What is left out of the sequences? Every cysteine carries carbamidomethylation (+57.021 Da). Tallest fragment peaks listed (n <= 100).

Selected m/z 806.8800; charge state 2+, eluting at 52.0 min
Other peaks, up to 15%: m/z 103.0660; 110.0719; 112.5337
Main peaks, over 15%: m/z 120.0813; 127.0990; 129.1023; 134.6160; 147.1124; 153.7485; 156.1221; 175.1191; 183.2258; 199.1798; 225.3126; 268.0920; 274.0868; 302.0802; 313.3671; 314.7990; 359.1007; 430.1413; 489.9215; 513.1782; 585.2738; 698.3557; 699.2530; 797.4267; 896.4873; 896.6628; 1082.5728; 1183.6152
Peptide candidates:
  [Delta:H(2)C(2)]-DCGATWVVLGHSER: highly likely, 90%
Modified residues: an acetaldehyde adduct on the N-terminus
Calculated monoisotopic mass: 1611.7464 Da
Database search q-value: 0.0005
Species: Homo sapiens
Measured neutral mass: 1611.745 Da
Order taken from the database: D1-C2, G10-E13
Fragment assignments:
* 110.0719 = Imm-H
* 175.1191 = y1
* 274.0868 = a2
* 302.0802 = b2
* 359.1007 = b3
* 430.1413 = b4
* 513.1782 = b5-H2O
* 585.2738 = y5
* 698.3557 = y6
* 699.2530 = b6-H2O
* 797.4267 = y7
* 896.4873 = y8
* 1082.5728 = y9
* 1183.6152 = y10

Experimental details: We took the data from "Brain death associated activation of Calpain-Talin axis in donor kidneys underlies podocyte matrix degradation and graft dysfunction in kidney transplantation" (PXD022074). The sample material stems from Homo sapiens. Digestion enzyme: trypsin. MS instrument: Q Exactive HF.